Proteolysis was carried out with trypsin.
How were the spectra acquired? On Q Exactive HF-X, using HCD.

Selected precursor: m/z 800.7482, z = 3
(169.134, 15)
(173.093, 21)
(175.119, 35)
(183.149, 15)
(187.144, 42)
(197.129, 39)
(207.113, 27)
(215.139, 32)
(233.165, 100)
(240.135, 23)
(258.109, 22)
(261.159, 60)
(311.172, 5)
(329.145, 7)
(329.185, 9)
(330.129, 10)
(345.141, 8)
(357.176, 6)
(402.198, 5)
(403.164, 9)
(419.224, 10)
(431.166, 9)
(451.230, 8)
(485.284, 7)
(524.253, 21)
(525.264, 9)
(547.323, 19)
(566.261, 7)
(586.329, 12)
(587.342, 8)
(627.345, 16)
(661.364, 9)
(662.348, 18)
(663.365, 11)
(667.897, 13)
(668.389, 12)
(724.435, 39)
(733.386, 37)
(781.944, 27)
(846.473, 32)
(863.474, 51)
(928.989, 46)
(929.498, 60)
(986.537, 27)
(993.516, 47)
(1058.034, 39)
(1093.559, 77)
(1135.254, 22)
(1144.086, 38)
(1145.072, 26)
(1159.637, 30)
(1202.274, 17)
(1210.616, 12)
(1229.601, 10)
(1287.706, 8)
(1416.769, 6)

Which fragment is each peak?
y1 = 175.119; a2 = 187.144; b2-H2O = 197.129; b2 = 215.139; int. AEE = 330.129; y11 2+ = 667.897; y12 2+ = 724.435; y13 2+ = 781.944; y14 2+ = 863.474; y15 2+ = 928.989; y15 2+ isotope = 929.498; y16 2+ = 993.516; y17 2+ = 1058.034; y18 2+ = 1093.559; y19 2+ = 1144.086

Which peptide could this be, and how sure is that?
ITAEEMYDIFGKYGPIRQIR (very high)

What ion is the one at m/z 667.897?
The peak at m/z 667.897 is y11 2+: the last 11 residues (FGKYGPIRQIR), charge 2+.

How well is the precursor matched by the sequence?
The calculated m/z is 800.7509, so the error is -3.3 ppm.

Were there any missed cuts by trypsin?
Missed sites: 2, after K12 and R17.